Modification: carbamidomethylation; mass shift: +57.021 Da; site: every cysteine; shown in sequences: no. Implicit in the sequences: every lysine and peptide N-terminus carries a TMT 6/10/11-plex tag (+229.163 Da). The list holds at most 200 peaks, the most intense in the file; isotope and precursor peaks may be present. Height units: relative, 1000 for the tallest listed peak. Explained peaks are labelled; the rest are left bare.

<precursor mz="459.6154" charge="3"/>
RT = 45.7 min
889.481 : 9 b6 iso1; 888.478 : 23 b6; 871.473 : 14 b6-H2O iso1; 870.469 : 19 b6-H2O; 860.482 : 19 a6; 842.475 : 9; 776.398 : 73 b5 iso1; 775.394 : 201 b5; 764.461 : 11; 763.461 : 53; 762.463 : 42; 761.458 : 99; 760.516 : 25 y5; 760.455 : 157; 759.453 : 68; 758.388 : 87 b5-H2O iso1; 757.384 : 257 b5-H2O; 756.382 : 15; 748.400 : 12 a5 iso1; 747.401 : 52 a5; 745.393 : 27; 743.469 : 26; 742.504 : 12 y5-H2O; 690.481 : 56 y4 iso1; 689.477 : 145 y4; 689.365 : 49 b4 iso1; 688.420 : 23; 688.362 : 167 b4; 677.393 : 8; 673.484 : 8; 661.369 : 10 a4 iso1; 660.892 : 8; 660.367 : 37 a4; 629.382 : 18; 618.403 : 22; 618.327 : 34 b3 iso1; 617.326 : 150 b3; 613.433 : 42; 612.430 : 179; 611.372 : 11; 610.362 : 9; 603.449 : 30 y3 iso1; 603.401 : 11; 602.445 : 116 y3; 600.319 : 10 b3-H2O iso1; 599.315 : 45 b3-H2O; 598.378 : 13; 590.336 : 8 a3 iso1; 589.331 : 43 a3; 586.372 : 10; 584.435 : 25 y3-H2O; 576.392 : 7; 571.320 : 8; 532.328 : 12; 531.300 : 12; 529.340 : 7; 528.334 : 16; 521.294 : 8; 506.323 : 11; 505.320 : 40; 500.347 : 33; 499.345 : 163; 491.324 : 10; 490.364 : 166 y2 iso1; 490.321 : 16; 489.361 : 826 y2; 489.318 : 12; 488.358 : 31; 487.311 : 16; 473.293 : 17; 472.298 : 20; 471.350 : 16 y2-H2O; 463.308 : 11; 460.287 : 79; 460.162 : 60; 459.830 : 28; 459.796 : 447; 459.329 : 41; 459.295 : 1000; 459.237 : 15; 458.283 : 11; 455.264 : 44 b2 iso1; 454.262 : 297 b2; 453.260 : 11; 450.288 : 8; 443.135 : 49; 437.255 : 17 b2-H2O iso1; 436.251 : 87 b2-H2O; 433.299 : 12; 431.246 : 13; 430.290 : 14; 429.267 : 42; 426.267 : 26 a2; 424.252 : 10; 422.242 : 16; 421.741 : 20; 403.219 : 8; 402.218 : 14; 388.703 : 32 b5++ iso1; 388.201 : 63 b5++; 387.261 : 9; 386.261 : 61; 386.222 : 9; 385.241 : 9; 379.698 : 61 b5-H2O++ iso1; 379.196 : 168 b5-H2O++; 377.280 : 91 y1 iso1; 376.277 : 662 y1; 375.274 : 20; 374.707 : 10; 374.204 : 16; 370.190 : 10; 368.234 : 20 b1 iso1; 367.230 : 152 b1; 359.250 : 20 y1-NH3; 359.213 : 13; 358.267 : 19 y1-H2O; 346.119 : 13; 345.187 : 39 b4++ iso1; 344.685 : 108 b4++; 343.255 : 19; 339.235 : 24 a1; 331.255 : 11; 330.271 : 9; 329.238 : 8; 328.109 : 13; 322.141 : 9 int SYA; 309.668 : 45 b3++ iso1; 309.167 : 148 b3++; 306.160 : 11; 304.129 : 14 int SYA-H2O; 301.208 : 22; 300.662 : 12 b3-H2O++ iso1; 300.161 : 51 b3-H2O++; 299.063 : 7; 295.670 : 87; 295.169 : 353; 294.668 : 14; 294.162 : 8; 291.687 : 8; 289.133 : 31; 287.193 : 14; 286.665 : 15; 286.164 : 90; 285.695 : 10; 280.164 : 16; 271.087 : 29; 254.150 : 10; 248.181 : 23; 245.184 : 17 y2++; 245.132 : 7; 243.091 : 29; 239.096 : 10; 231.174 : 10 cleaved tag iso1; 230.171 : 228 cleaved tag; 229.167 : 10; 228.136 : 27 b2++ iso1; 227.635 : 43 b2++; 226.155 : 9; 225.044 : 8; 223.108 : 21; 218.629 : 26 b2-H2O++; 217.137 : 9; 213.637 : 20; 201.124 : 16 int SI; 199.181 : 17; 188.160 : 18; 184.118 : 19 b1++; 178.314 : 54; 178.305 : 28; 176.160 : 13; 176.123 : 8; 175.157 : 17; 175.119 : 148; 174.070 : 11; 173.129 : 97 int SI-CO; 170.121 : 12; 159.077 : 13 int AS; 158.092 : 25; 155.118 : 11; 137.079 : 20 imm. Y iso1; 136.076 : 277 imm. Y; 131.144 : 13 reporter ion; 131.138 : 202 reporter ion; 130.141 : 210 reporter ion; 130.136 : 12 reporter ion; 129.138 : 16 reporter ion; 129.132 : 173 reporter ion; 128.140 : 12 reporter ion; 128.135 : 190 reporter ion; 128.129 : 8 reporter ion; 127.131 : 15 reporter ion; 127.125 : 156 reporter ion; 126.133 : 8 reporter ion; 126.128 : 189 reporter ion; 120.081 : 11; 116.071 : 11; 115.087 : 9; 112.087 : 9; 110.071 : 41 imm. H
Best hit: HSYASILK, very high, 99%
PTMs: only the fixed ones | Formula: C58[13C]8H107N13[15N]2O16 | Theoretical neutral mass: 1375.8229 Da | Share of listed intensity explained: 60% | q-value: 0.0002 | Neutral mass: 1375.824 Da

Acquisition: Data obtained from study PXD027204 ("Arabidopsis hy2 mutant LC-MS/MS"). Sample species: Arabidopsis thaliana. The protein sample was treated with trypsin for digestion. Instrument: Orbitrap Fusion Lumos; fragmentation: HCD.